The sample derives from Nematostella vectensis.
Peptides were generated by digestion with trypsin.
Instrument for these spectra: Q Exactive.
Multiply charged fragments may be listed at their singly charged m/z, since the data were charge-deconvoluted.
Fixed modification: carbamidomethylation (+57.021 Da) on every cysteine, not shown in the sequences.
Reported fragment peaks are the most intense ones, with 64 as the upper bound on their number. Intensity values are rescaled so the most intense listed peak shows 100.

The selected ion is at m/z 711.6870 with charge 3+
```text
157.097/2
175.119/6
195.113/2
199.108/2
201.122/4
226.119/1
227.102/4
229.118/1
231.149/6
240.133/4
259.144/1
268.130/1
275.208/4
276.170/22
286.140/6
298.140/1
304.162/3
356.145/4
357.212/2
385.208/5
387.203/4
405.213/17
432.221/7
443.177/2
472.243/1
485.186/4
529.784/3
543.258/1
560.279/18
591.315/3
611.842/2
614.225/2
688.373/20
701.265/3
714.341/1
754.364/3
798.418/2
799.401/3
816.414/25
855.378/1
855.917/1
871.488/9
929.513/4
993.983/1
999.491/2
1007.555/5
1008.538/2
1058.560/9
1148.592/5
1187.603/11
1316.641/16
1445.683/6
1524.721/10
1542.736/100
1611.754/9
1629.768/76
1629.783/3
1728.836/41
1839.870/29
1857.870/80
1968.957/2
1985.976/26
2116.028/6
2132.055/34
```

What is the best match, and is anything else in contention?
  FKEVSPEEEELQKQQER, confident

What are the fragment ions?
175.119 -> y1, 199.108 -> int PE-CO, 201.122 -> int EV-CO, 227.102 -> int PE, 229.118 -> int EV, 259.144 -> b2-NH3, 276.170 -> b2, 304.162 -> y2, 356.145 -> int PEE, 357.212 -> int KEV, 387.203 -> b3-H2O, 405.213 -> b3, 432.221 -> y3, 443.177 -> int SPEE, 485.186 -> int PEEE, 529.784 -> y8(2+), 543.258 -> y4-NH3, 560.279 -> y4, 591.315 -> b5, 688.373 -> b6, 714.341 -> b12-H2O(2+), 798.418 -> y6-H2O, 799.401 -> b7-H2O, 855.917 -> y14-H2O(2+), 929.513 -> y7, 1058.560 -> y8, 1187.603 -> y9, 1316.641 -> y10, 1445.683 -> b12, 1524.721 -> y12-H2O, 1542.736 -> y12, 1611.754 -> y13-H2O, 1629.768 -> y13, 1728.836 -> y14, 1839.870 -> y15-H2O, 1857.870 -> y15, 1968.957 -> y16-NH3, 1985.976 -> y16